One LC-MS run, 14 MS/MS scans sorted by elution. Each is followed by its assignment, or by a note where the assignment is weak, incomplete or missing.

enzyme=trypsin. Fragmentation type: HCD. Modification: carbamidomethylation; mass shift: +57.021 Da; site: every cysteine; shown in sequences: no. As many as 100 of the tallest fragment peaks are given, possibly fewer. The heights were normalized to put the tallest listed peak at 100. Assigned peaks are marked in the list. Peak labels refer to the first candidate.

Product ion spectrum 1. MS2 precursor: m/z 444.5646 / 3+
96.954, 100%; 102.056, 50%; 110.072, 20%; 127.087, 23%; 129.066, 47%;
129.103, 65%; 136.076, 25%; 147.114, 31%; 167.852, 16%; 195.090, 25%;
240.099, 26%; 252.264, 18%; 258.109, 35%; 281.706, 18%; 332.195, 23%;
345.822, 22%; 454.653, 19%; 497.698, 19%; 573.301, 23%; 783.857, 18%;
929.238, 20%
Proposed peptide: no peptide assigned

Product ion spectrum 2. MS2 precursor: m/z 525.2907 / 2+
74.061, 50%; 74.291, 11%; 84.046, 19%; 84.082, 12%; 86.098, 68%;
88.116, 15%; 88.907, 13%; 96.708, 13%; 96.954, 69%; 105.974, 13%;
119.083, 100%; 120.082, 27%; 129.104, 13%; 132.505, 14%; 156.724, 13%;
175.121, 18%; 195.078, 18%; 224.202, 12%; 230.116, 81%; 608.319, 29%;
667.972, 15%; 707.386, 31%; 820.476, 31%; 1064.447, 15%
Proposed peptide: no peptide assigned

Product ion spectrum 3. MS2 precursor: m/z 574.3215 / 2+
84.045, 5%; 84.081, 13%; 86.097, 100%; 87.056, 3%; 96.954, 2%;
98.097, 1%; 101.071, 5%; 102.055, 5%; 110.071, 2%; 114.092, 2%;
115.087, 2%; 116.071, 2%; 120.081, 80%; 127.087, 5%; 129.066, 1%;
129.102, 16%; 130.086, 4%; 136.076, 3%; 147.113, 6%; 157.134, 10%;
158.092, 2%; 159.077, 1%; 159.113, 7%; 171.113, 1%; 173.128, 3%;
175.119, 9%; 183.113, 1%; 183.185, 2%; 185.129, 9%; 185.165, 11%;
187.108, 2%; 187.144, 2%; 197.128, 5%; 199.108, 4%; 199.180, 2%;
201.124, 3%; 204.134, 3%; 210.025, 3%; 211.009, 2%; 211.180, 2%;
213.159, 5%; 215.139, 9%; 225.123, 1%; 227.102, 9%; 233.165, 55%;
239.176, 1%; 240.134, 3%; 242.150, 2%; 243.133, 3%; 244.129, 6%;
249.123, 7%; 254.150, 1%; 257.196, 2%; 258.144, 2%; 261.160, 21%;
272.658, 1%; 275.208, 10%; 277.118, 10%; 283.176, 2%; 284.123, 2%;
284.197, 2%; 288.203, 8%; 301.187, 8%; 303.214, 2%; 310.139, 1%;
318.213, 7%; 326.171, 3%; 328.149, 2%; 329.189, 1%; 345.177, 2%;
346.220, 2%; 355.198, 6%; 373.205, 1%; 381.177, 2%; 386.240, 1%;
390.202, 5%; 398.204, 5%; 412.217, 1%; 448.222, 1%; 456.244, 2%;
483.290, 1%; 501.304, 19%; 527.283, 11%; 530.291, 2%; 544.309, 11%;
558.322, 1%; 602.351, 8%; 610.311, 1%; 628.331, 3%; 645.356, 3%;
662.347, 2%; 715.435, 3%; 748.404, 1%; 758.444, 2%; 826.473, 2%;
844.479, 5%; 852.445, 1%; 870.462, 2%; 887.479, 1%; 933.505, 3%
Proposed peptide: no peptide assigned

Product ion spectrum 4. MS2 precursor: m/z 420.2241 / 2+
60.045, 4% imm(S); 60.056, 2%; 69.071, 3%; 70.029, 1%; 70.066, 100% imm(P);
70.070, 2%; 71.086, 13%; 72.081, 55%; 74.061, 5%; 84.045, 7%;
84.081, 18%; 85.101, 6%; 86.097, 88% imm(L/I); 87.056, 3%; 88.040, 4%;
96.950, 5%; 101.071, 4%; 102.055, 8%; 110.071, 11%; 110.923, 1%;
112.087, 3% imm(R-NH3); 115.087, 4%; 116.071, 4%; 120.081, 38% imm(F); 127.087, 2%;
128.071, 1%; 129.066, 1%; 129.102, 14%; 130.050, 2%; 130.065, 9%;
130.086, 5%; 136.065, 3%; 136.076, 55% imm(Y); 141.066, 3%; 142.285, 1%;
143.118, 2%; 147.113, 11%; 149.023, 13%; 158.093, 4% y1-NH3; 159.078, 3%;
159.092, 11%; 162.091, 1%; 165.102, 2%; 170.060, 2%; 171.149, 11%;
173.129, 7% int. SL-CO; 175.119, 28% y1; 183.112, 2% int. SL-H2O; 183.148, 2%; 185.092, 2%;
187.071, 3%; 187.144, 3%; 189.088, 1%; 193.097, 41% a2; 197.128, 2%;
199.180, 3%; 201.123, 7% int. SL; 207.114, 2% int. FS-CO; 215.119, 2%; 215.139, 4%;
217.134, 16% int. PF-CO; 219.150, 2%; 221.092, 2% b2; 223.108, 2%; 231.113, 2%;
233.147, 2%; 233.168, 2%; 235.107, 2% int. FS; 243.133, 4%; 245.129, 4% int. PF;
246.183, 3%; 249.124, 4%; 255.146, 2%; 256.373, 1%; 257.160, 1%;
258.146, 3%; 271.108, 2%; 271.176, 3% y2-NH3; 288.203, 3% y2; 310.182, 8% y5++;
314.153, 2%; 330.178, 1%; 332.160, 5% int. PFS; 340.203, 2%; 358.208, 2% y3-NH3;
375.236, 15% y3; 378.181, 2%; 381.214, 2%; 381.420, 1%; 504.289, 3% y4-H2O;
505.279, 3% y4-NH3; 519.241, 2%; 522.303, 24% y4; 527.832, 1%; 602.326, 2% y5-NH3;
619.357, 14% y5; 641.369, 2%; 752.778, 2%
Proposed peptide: GYPFSLR
Probability: 75%
Competing matches: none of these (25%)

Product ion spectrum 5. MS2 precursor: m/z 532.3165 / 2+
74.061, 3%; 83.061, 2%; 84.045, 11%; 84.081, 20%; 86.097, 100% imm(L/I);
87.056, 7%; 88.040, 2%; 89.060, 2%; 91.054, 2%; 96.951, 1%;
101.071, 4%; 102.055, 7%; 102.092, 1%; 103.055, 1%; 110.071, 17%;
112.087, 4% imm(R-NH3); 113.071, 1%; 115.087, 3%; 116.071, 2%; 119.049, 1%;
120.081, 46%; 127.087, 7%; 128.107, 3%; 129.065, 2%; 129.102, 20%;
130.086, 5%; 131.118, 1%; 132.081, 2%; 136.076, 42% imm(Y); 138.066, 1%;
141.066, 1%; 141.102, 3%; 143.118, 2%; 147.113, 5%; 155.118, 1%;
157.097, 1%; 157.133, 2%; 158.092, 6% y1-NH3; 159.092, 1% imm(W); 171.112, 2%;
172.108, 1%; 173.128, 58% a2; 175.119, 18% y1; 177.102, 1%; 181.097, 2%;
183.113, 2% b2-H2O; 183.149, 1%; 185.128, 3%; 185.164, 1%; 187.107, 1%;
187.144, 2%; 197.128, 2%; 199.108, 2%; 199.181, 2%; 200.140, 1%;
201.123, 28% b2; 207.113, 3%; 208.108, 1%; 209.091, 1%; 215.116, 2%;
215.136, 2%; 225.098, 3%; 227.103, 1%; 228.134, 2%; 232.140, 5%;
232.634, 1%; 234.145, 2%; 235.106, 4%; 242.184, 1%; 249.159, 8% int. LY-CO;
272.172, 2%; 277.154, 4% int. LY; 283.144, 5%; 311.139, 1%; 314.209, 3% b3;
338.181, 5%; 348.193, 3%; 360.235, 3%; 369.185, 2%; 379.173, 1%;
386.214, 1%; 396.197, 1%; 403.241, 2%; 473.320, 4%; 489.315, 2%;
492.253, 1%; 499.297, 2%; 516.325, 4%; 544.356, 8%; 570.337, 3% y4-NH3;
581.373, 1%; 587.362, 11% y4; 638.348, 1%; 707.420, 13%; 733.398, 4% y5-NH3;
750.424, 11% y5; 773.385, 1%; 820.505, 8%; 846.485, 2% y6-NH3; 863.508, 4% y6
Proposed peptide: SILYWLLR
Probability: 30%
Competing matches: none of these (70%)

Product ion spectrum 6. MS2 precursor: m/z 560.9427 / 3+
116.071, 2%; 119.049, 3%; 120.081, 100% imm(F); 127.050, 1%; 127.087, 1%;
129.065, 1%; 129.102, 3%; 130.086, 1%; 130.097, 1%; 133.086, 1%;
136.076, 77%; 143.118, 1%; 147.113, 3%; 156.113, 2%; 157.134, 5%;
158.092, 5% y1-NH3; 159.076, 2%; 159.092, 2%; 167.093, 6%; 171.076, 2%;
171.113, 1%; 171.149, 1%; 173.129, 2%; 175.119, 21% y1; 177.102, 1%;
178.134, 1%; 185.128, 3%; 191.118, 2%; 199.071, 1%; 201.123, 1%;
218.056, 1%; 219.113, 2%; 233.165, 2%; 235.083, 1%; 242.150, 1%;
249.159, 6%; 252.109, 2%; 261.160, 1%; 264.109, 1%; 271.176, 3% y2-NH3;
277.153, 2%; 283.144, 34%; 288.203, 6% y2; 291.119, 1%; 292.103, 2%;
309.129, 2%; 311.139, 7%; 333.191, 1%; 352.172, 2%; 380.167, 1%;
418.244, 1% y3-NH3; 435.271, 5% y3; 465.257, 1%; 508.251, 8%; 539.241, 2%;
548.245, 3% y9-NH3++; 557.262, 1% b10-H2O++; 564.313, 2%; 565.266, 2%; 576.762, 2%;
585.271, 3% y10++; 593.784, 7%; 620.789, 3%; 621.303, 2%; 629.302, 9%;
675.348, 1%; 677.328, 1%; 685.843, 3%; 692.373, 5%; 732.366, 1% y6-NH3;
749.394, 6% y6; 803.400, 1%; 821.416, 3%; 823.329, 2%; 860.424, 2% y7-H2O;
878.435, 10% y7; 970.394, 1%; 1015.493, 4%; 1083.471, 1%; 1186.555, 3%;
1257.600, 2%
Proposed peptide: QRNLGSM(ox)EQADFLR
Probability: 90%
PTMs: oxidation on M7; Elemental formula: C69H113N23O24S; Cleavages seen: 6 of 13; Residues the ladder does not order: Q1-L4, G5-M7, Q9-D11

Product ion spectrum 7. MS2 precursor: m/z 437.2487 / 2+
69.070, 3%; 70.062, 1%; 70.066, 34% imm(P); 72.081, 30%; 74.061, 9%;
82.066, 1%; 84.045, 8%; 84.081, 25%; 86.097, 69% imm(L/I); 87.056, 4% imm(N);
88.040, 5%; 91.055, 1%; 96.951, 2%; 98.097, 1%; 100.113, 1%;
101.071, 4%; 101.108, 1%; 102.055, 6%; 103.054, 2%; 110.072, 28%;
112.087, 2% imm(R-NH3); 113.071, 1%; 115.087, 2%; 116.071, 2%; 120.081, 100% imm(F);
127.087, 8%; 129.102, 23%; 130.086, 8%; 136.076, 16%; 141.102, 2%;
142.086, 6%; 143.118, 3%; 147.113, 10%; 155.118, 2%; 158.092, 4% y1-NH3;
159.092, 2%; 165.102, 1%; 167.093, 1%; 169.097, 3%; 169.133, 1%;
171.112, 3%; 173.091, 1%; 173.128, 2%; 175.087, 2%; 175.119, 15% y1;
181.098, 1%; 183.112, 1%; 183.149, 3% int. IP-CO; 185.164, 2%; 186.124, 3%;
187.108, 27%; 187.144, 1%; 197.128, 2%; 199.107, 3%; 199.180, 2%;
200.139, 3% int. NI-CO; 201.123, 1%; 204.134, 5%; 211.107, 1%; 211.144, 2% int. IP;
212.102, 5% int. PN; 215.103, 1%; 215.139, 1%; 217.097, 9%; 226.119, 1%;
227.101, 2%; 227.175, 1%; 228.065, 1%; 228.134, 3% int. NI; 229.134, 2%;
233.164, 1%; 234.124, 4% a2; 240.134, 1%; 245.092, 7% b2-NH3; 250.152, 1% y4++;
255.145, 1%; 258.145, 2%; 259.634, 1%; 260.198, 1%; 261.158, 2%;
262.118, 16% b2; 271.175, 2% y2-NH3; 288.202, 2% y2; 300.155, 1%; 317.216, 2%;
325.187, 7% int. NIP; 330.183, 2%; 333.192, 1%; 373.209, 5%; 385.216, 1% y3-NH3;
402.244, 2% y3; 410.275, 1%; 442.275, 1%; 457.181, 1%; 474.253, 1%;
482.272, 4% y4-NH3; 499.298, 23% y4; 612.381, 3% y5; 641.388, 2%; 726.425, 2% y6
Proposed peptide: FNIPNLR
Probability: 90%
PTMs: none; Elemental formula: C40H64N12O10; Cleavages seen: 6 of 6; Residues the ladder does not order: none

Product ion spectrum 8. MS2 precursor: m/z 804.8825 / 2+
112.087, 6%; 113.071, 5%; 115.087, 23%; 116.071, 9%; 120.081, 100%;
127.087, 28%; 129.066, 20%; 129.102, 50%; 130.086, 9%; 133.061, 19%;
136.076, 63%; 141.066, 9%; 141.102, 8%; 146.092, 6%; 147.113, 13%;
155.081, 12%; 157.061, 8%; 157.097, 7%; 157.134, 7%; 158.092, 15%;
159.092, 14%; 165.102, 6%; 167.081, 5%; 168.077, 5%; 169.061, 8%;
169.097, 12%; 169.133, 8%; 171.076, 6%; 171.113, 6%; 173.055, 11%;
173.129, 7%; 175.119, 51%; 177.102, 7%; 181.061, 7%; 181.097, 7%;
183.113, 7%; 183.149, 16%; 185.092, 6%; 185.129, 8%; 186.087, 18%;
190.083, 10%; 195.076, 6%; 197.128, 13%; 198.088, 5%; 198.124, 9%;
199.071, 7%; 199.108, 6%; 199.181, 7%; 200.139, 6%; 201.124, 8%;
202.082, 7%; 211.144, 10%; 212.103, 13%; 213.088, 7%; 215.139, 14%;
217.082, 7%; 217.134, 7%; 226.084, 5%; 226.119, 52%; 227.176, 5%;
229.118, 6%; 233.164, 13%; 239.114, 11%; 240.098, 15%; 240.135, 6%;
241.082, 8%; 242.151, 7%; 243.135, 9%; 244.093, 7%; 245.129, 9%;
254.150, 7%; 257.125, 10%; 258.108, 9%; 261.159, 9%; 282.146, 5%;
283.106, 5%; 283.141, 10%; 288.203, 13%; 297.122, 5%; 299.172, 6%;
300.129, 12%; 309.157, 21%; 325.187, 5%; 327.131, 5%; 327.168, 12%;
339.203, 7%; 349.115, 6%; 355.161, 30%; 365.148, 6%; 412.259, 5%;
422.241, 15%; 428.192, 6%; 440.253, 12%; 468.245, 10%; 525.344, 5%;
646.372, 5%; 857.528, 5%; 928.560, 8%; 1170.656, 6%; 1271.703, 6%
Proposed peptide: unassigned

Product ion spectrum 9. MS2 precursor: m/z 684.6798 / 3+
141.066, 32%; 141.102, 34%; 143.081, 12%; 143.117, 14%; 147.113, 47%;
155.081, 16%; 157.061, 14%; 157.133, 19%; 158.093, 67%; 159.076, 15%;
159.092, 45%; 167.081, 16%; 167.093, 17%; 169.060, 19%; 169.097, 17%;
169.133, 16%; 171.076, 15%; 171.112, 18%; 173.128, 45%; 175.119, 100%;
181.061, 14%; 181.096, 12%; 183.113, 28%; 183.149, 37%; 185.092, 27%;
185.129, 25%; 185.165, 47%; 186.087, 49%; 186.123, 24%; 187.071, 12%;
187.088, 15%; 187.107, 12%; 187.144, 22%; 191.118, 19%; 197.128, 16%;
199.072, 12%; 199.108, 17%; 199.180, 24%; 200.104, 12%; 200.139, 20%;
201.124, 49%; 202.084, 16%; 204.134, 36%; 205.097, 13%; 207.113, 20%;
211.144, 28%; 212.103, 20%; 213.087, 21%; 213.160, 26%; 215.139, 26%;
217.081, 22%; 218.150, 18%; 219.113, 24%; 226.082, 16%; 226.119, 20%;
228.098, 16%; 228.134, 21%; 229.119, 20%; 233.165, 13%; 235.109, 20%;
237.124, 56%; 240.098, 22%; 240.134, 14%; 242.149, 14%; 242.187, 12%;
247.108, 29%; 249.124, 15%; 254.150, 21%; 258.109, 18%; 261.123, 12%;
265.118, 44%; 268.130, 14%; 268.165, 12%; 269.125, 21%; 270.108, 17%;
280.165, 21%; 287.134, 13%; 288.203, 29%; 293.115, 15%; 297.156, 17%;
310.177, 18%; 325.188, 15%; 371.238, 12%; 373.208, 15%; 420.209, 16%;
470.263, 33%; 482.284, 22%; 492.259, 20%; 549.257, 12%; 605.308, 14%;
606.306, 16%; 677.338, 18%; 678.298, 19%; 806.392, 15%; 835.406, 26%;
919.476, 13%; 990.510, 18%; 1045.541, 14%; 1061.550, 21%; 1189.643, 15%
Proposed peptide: unknown

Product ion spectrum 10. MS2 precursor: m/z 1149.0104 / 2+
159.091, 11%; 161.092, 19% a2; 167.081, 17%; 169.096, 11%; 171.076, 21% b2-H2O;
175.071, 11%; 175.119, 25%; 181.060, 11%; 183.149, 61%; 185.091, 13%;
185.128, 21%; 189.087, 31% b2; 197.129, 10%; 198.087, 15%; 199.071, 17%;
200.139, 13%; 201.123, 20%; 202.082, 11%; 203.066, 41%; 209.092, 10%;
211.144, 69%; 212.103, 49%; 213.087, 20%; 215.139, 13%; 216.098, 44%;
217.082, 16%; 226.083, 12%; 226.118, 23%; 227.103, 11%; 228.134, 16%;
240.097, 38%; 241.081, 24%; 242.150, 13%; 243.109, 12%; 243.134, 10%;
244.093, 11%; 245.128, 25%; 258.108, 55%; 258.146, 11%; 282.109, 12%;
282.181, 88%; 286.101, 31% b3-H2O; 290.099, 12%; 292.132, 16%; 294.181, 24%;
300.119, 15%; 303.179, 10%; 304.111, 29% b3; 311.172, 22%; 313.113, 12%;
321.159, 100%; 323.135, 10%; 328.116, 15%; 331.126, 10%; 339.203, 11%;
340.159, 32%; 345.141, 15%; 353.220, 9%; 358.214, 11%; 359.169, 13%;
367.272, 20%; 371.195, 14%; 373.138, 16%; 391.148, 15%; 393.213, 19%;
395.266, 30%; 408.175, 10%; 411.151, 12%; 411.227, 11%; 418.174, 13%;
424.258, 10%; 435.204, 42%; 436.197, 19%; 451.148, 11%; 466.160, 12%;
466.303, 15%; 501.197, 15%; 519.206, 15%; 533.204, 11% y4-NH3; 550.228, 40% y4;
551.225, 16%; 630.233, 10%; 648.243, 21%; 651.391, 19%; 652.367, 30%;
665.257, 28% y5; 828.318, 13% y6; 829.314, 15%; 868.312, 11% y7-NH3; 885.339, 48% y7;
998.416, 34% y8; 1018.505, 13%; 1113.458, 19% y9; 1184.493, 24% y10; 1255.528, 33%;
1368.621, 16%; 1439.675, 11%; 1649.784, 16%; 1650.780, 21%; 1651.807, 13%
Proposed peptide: TSDAKDPMAVPADLGYDENCK
Probability: 75%
Competing matches: none of these (25%)

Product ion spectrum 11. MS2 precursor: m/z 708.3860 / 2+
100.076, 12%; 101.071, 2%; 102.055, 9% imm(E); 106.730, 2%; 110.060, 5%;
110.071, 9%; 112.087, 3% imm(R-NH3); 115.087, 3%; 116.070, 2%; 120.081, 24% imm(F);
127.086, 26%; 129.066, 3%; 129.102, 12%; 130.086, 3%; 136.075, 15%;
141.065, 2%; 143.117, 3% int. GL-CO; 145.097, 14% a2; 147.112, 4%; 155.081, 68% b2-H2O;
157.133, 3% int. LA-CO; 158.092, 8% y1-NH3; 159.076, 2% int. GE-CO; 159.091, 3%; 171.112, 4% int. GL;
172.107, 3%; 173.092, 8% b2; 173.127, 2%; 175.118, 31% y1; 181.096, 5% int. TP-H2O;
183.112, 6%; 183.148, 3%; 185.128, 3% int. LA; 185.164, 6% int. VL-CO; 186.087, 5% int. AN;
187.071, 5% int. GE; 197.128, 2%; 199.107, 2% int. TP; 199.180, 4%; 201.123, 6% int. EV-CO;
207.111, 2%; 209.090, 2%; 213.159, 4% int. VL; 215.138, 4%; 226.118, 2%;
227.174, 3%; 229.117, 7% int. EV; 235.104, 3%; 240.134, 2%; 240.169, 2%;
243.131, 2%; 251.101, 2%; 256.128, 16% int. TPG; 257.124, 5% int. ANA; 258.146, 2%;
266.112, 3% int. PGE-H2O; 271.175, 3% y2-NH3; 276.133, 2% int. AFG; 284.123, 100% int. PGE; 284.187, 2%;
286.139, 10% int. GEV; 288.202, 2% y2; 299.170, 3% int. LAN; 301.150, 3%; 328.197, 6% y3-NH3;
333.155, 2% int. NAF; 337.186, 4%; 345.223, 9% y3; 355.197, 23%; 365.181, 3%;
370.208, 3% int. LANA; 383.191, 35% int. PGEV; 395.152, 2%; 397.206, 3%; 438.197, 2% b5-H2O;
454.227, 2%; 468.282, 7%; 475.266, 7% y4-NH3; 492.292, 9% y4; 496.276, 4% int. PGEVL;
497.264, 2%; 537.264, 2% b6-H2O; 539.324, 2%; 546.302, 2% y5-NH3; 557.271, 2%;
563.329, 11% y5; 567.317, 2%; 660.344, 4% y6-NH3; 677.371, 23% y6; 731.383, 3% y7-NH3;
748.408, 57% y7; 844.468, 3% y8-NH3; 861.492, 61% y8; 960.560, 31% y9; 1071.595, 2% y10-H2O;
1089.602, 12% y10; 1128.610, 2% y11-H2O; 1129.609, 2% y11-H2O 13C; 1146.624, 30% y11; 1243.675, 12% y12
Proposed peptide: ATPGEVLANAFGLR
Probability: 99%
PTMs: none; Elemental formula: C63H102N18O19; Cleavages seen: 12 of 13; Residues the ladder does not order: A1-T2

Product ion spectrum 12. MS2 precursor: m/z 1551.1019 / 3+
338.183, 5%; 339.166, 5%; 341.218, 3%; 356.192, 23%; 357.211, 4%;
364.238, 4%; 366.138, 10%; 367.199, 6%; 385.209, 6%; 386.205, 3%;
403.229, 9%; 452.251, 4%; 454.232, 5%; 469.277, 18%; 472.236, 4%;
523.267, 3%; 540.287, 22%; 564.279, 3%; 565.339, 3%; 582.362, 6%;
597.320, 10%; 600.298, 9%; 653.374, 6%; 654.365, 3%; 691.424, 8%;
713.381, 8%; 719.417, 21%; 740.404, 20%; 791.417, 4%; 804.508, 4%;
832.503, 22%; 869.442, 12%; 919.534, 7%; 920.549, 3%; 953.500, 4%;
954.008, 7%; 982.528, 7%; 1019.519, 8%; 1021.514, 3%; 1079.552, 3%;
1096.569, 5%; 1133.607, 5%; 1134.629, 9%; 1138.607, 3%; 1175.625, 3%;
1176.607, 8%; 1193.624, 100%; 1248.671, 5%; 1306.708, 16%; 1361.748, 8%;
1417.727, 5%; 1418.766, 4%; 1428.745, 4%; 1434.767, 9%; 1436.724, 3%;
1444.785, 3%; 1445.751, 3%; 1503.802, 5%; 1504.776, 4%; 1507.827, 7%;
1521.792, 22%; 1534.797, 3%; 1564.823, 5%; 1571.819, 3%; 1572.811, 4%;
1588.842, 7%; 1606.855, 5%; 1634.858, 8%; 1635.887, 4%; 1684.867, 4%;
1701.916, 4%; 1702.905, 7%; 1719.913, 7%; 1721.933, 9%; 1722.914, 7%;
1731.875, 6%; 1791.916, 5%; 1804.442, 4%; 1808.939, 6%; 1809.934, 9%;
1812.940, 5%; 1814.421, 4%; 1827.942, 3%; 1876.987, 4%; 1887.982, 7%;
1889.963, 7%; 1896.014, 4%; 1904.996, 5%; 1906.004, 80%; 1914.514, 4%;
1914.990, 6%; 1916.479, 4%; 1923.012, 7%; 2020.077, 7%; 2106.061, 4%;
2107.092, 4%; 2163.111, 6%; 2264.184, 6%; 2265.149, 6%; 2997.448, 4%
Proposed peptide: unidentified

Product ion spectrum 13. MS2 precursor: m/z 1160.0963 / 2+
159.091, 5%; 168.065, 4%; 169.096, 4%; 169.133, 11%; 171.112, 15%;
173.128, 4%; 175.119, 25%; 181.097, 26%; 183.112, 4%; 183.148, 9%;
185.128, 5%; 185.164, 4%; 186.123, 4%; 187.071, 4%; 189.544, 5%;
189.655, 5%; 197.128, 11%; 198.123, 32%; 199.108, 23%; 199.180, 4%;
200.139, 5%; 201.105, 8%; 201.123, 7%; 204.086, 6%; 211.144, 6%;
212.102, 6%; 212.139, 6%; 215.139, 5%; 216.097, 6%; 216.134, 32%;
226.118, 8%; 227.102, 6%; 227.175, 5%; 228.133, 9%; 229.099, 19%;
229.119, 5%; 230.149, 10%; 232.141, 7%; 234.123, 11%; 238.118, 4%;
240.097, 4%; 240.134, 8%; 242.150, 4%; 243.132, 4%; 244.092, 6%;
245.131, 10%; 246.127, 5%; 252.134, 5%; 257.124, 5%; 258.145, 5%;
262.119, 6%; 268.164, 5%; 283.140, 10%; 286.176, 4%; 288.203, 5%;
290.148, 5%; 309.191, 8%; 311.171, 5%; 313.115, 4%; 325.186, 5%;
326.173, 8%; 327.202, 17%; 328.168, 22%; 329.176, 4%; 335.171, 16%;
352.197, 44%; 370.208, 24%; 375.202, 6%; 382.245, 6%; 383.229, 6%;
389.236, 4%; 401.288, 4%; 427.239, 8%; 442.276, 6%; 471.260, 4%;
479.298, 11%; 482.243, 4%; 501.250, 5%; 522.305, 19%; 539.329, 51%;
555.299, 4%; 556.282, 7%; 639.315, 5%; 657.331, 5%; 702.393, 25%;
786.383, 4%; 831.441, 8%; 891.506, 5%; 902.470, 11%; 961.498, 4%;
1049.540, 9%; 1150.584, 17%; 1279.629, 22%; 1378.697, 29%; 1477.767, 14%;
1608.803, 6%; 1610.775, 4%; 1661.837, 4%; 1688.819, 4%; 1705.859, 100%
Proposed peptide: not identified

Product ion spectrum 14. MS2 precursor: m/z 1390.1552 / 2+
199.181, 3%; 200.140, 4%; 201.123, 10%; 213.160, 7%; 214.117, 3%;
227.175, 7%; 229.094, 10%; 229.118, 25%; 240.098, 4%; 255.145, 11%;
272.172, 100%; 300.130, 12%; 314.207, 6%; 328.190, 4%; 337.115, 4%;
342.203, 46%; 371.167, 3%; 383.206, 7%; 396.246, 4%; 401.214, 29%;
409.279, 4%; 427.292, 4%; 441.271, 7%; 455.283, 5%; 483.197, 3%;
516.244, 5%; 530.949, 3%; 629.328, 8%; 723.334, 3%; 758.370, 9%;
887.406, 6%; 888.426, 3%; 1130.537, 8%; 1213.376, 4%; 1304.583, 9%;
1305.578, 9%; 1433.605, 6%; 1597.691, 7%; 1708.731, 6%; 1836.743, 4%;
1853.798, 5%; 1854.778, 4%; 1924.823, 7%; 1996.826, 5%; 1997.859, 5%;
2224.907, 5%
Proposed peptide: none found